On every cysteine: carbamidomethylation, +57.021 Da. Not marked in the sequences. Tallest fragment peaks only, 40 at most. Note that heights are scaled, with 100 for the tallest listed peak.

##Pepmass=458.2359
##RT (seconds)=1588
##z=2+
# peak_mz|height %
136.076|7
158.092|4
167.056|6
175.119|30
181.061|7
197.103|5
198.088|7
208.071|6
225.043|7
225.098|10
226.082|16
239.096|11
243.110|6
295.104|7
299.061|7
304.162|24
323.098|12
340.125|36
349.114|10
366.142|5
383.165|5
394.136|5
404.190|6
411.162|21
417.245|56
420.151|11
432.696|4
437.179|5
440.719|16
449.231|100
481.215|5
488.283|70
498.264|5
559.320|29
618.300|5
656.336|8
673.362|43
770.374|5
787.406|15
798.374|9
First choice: QNNAALER
Certainty: 0.99
Modifications: none; Intensity explained: 74%; Protein match: Chloride intracellular channel protein 5 (CLIC5, Q9NZA1); Protein positions: 291-298; Measured neutral mass: 914.457 Da
What each peak is: y1-NH3 158.092 | y1 175.119 | b2-H2O 225.098 | b2-NH3 226.082 | b2 243.110 | y2 304.162 | b3-NH3 340.125 | b4-NH3 411.162 | y3 417.245 | prec-H2O++ 449.231 | b5-H2O 481.215 | y4 488.283 | y5 559.320 | y6-NH3 656.336 | y6 673.362 | y7-NH3 770.374 | y7 787.406

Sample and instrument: The sample was obtained from Homo sapiens. The fragmentation method was HCD.